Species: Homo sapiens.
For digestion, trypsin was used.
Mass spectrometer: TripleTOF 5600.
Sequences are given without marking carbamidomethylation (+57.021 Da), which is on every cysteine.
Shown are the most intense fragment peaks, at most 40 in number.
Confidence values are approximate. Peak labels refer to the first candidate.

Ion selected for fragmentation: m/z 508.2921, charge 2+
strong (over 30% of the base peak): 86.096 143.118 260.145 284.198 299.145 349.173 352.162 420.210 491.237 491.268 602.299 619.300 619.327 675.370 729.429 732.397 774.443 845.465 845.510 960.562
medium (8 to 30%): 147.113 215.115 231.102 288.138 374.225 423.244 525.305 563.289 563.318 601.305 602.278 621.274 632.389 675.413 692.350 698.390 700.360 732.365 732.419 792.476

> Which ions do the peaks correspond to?
86.10  Imm-L/I
143.12  a2
147.11  y1
284.20  b3
349.17  y3
420.21  y4
423.24  y8^2+
491.24  y5
601.31  y6-H2O
602.28  y6-NH3
619.30  y6
732.40  y7
845.47  y8

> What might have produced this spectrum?
GILLQAASDK (99%)

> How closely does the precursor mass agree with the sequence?
The expected m/z is 508.2928, making the error -1.3 ppm.

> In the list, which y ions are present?
y1, y3, y4, y5, y6, y7 and y8.

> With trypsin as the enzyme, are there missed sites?
None present.

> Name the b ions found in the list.
b3.